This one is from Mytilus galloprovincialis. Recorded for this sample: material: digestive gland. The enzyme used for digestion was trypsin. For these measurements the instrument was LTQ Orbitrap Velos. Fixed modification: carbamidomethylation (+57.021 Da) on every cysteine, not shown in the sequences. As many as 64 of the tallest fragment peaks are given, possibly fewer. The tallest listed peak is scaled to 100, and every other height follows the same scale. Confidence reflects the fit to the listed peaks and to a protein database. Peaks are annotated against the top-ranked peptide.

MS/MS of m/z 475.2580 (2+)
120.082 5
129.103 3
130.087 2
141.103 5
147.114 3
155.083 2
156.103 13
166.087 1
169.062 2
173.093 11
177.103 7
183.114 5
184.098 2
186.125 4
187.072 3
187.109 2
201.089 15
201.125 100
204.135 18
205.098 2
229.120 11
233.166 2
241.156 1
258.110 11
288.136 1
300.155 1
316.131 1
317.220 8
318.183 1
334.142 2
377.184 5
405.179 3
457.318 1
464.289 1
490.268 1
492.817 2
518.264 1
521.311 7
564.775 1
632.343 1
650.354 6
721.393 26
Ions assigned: y_1 +K 147.114, y_2 +G 204.135, y_3 +L 317.220, y_4 +F 464.289, y_5 +G 521.311, y_6 +E 650.354, y_7 +A 721.393, b_2 +DI 229.120, b_3 +A 300.155, y_1-H2O 129.103, y_1-NH3 130.087, y_2-H2O 186.125, y_2-NH3 187.109, y_6-H2O 632.343, a_2 201.125, internal EG-H2O 169.062, internal AE-CO 173.093, internal GF-CO 177.103, internal EG 187.072, internal AE 201.089, internal GF 205.098, internal AEG 258.110, internal EGF-H2O 316.131, internal GFL 318.183, internal EGF 334.142, internal AEGF 405.179, immonium F 120.082
Best match: DIAEGFLGK
Assignment confidence: secure
PTMs: none | Chemical formula: C43H68N10O14 | Observed mass: 948.501 Da | Residues the ladder does not order: D1-I2